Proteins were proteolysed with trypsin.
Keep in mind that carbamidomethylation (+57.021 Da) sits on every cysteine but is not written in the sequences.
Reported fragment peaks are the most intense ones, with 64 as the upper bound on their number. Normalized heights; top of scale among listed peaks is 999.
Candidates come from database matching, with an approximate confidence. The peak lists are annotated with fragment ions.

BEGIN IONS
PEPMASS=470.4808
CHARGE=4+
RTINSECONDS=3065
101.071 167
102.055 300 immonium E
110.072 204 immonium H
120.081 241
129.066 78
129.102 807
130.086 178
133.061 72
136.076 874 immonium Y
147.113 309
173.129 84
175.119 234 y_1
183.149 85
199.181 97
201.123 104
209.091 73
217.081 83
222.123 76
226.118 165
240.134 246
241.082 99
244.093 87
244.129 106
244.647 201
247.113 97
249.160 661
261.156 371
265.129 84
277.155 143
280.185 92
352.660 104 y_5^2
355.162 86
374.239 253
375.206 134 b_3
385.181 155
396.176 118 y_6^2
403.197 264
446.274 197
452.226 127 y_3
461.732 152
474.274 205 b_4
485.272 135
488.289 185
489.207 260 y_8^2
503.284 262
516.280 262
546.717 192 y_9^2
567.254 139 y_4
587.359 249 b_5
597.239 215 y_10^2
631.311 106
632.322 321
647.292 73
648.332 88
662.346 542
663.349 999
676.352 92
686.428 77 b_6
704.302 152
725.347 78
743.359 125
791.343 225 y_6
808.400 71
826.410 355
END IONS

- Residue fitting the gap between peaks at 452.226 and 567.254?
  The gap amounts to 115.028; the matching residue is aspartate (D) at residue mass 115.027.

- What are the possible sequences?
  KVM[+15.9949]VIVTDGESHDNYR [secure, 99%]

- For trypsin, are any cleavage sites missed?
  The missed-cleavage count is 1, with no cut after K1.